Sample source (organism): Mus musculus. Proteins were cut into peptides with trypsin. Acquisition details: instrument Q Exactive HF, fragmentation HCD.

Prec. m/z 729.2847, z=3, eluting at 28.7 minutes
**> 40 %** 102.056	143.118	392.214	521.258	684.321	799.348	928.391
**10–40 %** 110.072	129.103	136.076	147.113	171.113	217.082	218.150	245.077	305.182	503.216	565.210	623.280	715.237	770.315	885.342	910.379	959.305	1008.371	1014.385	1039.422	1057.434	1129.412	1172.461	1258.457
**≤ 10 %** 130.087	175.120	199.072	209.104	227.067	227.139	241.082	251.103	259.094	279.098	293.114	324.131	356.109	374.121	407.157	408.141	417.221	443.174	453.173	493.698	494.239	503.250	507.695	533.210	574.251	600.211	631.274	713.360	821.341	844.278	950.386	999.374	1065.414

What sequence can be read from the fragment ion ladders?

The precursor, m/z 729.2847 with charge state 3+, has neutral mass 2184.832 Da.

From the C-terminus, the y series, with water plus one proton (19.018) as its origin:
y1 147.113: +128.095 = K
y2 218.150: +71.037 = A
y3 305.182: +87.032 = S
y4 392.214: +87.032 = S
y5 521.258: +129.044 = E
y6 684.321: +163.063 = Y
y7 799.348: +115.027 = D
y8 928.391: +129.043 = E
y9 1057.434: +129.043 = E
y10 1172.461: +115.027 = D
Remainder from the last y ion to MH+: 1013.38 = residues left unassigned

b series | from N-terminus | start H+ (1.007):
b2 171.113: +170.106 = perhaps A + V, or G + L/I (order unknown)
b? 494.239: +323.126 = perhaps H + W (order unknown)
b? 623.280: +129.041 = E
b? 770.315: +147.035 = M(+15.99)
b? 885.342: +115.027 = D
b? 1014.385: +129.043 = E
b? 1129.412: +115.027 = D
b? 1258.457: +129.045 = E

What the steps support is [170.106 Da][323.126 Da]EM[+15.9949]DEDEEDYESSAK; they leave the rest open.

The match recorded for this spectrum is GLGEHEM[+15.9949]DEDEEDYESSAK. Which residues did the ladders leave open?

GL weighs 170.106, for the gap of 170.106.
GEH weighs 323.123, for the gap of 323.126.
Whole peptide: calculated 2184.828 Da, measured 2184.832.

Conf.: very high
Peak annotations: 102.056 -> imm(E) | 110.072 -> imm(H) | 129.103 -> y(1)-18 | 130.087 -> y(1)-17 | 136.076 -> imm(Y) | 143.118 -> a(2) | 147.113 -> y(1) | 171.113 -> b(2) | 199.072 -> ES-18 internal | 217.082 -> ES internal | 218.150 -> y(2) | 227.067 -> DE-18 internal | 241.082 -> EE-18 internal | 245.077 -> DE internal | 251.103 -> DY-28 internal | 259.094 -> EE internal | 279.098 -> DY internal | 293.114 -> YE internal | 305.182 -> y(3) | 324.131 -> GEH internal | 356.109 -> EDE-18 internal | 374.121 -> EDE internal | 392.214 -> y(4) | 408.141 -> EDY internal | 443.174 -> b(8)^2+ | 453.173 -> GEHE internal | 494.239 -> b(5) | 503.250 -> y(5)-18 | 507.695 -> b(9)^2+ | 521.258 -> y(5) | 565.210 -> b(10)^2+ | 623.280 -> b(6) | 684.321 -> y(6) | 770.315 -> b(7) | 799.348 -> y(7) | 821.341 -> b(8)-64 | 885.342 -> b(8) | 910.379 -> y(8)-18 | 928.391 -> y(8) | 950.386 -> b(9)-64 | 999.374 -> y(17)-18^2+ | 1008.371 -> y(17)^2+ | 1014.385 -> b(9) | 1039.422 -> y(9)-18 | 1057.434 -> y(9) | 1065.414 -> b(10)-64 | 1129.412 -> b(10) | 1172.461 -> y(10) | 1258.457 -> b(11)